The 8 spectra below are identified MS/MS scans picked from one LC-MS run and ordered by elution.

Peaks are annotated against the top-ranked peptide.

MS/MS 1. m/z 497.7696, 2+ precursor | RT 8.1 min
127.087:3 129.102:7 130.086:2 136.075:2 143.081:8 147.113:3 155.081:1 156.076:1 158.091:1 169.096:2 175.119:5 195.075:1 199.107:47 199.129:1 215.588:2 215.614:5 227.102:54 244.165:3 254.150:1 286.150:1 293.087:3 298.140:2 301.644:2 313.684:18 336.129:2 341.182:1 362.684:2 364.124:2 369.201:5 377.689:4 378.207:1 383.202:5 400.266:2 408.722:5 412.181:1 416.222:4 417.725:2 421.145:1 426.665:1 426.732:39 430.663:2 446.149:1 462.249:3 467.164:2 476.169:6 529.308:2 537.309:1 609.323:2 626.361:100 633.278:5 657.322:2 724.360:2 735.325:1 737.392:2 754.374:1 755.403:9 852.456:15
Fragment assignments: 129.102 y1-H2O | 130.086 y1-NH3 | 143.081 b2 | 147.113 y1 | 169.096 int AP | 199.107 int PE-CO | 227.102 int PE | 244.165 y2 | 286.150 int ER | 298.140 int APE | 313.684 y5++ | 369.201 y6-H2O++ | 378.207 y6++ | 383.202 int PER | 400.266 y3 | 417.725 y7-H2O++ | 426.732 y7++ | 462.249 y8++ | 529.308 y4 | 626.361 y5 | 737.392 y6-H2O | 755.403 y6 | 852.456 y7
Shortlist:
* AAPEPERPK 99%
Formula: C43H71N13O14; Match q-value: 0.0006

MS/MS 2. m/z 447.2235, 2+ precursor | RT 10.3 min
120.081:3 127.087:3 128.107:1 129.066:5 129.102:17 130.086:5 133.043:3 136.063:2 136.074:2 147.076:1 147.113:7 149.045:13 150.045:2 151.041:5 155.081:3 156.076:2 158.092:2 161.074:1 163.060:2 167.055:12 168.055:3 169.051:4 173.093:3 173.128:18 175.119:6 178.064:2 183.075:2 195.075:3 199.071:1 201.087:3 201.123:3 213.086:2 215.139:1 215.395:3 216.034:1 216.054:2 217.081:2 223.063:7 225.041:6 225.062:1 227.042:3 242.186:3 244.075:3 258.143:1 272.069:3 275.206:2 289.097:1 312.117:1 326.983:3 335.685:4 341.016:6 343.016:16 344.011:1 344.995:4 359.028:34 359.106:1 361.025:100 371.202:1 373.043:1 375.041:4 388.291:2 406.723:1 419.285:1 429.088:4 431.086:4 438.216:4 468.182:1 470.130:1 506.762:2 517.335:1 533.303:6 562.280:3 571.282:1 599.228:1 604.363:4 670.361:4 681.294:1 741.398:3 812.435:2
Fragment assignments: 129.102 y1-H2O | 130.086 y1-NH3 | 133.043 Imm-C(cam) | 147.113 y1 | 272.069 b2-H2O | 275.206 y2 | 359.106 b3-H2O | 388.291 y3 | 438.216 precursor-H2O++ | 517.335 y4 | 604.363 y5
Shortlist:
* EC(cam)SELKK 85%
Formula: C36H64N10O14S; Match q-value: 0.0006

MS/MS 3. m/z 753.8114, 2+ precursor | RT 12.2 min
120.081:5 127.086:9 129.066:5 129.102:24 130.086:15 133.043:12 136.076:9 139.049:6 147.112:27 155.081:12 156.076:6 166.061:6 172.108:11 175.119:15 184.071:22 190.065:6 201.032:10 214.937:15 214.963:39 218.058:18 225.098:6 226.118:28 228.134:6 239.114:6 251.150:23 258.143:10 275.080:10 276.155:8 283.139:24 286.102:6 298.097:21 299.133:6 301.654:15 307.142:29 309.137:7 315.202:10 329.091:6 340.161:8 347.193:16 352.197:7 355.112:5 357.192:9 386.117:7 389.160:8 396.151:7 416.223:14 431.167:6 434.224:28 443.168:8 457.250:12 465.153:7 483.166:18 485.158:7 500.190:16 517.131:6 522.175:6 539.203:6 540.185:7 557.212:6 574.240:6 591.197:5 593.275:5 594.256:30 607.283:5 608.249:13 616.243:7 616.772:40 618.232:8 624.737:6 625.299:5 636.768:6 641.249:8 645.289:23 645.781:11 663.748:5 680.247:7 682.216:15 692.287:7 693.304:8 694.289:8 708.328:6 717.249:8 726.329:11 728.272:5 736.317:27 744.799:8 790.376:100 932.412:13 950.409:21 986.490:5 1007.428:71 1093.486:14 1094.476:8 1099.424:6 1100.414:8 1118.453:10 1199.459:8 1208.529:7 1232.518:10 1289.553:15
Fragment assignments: 127.086 int GP-CO | 129.102 y1-H2O | 130.086 y1-NH3 | 133.043 Imm-C(cam) | 147.112 y1 | 155.081 int GP | 190.065 a2 | 218.058 b2 | 226.118 int PQ | 258.143 y2-H2O | 275.080 b3 | 276.155 y2 | 283.139 int GPQ | 340.161 int GPQG | 347.193 y3 | 434.224 y4 | 443.168 int C(cam)GPQ | 483.166 b5-NH3 | 500.190 b5 | 539.203 b6-H2O | 540.185 b6-NH3 | 557.212 b6 | 594.256 y5 | 608.249 y11-NH3++ | 616.772 y11++ | 636.768 y12-NH3++ | 645.289 y12++ | 717.249 b7 | 744.799 precursor-H2O++ | 790.376 y7 | 950.409 y8 | 1007.428 y9 | 1118.453 y10-NH3 | 1232.518 y11 | 1289.553 y12
Shortlist:
* GC(cam)GPQGC(cam)PVC(cam)SAEK 99%
Formula: C58H95N19O22S3; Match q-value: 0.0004

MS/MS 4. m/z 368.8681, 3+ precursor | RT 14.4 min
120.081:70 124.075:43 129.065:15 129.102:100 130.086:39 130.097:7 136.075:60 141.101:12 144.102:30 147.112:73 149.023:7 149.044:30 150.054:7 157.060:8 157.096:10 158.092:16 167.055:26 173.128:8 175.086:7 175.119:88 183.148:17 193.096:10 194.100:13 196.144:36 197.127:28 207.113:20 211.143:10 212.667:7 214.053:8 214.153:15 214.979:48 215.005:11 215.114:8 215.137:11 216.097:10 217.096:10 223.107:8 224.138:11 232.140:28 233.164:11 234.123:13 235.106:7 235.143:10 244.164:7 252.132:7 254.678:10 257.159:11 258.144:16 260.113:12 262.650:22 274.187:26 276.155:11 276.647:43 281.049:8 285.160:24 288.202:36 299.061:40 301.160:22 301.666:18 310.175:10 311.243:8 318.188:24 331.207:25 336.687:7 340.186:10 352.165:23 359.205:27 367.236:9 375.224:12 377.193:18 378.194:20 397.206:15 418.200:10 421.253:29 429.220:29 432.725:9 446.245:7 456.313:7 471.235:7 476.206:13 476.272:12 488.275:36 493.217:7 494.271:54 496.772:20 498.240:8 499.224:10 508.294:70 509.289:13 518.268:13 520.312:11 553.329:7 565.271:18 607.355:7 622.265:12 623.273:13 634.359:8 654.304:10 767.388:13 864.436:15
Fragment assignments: 120.081 Imm-F | 158.092 y1-NH3 | 175.119 y1 | 215.114 b4++ | 257.159 y2-NH3 | 274.187 y2 | 301.160 b3 | 421.253 y3 | 429.220 b4 | 498.240 b5 | 508.294 y4 | 607.355 y5
Shortlist:
* RGSQS(-h2o)VSFVR 90%
Formula: C47H77N17O14; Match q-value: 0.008

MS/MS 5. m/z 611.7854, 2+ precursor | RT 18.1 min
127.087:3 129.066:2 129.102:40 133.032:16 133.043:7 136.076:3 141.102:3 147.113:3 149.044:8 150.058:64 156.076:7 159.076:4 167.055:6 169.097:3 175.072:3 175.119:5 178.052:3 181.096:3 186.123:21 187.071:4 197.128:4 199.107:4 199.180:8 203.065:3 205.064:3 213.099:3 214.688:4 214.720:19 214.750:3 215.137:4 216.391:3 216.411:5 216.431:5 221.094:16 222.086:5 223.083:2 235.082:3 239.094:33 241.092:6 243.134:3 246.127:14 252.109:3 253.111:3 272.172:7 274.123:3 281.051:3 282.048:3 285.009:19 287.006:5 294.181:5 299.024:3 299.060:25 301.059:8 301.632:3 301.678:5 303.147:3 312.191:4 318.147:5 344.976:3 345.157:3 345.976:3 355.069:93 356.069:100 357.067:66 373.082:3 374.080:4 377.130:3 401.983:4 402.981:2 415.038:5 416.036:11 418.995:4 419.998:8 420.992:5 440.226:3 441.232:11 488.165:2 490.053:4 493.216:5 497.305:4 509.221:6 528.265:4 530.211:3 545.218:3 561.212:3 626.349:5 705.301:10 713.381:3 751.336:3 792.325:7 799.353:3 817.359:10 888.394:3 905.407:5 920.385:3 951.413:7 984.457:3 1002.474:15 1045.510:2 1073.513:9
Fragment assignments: 150.058 y1 | 169.097 b2-NH3 | 186.123 b2 | 221.094 y2 | 497.305 b5 | 626.349 b6 | 713.381 b7 | 984.457 b10-H2O | 1002.474 b10 | 1045.510 a11 | 1073.513 b11
Shortlist:
* GKPTLESSSDAM 99%
Formula: C49H83N13O21S; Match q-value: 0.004

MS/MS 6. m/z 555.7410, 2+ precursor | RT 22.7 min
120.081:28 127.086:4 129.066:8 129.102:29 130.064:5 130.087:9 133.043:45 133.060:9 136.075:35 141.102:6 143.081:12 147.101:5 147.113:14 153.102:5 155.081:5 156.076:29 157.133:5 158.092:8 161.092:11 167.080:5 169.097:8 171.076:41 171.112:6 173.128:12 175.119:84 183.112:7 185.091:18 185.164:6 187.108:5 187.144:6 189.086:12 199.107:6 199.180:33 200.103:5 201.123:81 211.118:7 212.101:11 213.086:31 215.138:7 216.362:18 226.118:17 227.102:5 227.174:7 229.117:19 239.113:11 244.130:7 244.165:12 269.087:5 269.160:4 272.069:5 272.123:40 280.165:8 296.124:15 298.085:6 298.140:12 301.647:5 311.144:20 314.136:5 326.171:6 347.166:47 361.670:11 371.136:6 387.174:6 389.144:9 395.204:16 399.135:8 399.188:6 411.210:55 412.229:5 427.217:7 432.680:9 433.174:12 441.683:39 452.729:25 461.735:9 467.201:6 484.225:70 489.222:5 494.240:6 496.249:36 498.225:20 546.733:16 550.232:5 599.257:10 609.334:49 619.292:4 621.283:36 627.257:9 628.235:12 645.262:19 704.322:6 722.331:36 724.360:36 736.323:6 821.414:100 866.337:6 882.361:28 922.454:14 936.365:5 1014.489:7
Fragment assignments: 133.043 Imm-C(cam) | 158.092 y1-NH3 | 175.119 y1 | 201.123 a2 | 229.117 b2 | 311.144 y5++ | 347.166 y3 | 361.670 y6++ | 371.136 b3-H2O | 389.144 b3 | 432.680 y7-H2O++ | 433.174 y7-NH3++ | 441.683 y7++ | 467.201 y4-NH3 | 484.225 y4 | 489.222 y8-H2O++ | 498.225 y8++ | 546.733 precursor-H2O++ | 599.257 a5 | 621.283 y5 | 627.257 b5 | 704.322 y6-H2O | 722.331 y6 | 882.361 y7 | 936.365 b8
Shortlist:
* DLC(cam)THHGDR 99%
Formula: C43H67N17O16S; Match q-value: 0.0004

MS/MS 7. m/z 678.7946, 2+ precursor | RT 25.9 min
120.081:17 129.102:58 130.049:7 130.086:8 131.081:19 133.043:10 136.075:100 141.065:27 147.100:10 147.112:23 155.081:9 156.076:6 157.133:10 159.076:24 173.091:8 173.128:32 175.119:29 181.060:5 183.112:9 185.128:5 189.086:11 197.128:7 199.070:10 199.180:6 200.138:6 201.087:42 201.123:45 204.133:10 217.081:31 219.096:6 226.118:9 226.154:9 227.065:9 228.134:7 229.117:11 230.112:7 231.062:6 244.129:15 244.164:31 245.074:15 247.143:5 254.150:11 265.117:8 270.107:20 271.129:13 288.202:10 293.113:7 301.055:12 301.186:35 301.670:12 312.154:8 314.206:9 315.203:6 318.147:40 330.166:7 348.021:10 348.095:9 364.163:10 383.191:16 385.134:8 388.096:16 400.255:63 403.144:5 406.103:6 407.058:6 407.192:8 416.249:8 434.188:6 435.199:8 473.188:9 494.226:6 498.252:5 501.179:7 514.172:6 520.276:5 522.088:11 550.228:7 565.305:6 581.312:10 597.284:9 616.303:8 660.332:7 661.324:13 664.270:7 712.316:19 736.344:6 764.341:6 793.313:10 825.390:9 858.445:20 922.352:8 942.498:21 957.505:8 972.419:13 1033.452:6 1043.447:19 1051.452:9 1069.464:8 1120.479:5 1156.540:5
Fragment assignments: 131.081 a2 | 136.075 Imm-Y | 141.065 b2-H2O | 159.076 b2 | 201.087 y2-H2O | 219.096 y2 | 270.107 b3-H2O | 385.134 b4-H2O | 403.144 b4 | 407.192 int DKY | 473.188 int DELD | 494.226 int DKYS | 514.172 b5-H2O | 520.276 int LDKY | 597.284 y5 | 712.316 y6 | 825.390 y7 | 1033.452 b9-H2O | 1051.452 b9 | 1069.464 y9 | 1120.479 b10-H2O
Shortlist:
* GTEDELDKYSEA 99%
Formula: C56H85N13O26; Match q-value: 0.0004

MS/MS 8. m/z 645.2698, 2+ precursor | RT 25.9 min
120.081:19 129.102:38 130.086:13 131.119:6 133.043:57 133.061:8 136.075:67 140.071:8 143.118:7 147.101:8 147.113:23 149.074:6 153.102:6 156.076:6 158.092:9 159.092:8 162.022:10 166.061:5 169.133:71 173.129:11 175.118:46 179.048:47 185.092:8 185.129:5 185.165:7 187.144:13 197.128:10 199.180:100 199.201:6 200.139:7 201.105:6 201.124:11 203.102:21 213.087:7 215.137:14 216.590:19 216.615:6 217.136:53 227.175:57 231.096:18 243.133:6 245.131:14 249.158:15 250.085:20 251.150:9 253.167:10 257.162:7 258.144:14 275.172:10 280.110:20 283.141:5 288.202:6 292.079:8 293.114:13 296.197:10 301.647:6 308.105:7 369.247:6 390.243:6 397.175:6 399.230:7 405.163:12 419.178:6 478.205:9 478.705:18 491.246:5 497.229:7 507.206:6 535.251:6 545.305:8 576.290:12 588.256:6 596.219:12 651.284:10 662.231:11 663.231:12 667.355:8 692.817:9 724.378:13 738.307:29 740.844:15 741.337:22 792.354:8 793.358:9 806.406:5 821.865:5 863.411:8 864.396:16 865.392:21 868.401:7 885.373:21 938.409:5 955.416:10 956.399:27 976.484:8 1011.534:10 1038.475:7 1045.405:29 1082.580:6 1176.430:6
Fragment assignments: 120.081 Imm-F | 129.102 y1-H2O | 130.086 y1-NH3 | 133.043 Imm-C(cam) | 147.113 y1 | 217.136 a2 | 245.131 b2 | 257.162 y2-H2O | 258.144 y2-NH3 | 275.172 y2 | 405.163 b3 | 491.246 y4 | 651.284 y5 | 738.307 y6 | 885.373 y7 | 1045.405 y8 | 1176.430 y9
Shortlist:
* LMC(cam)FSC(cam)TDQK 99%
Formula: C52H84N14O18S3; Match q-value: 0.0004

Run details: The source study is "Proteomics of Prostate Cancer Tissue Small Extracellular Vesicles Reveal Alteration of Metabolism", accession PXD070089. Species sampled: Mus musculus. The sample: material: prostate tissue small extracellular vesicles; extract: ultracentrifugation with iodixanol density cushion. The digestion used trypsin. The instrument was Q Exactive HF, and the fragmentation method was HCD.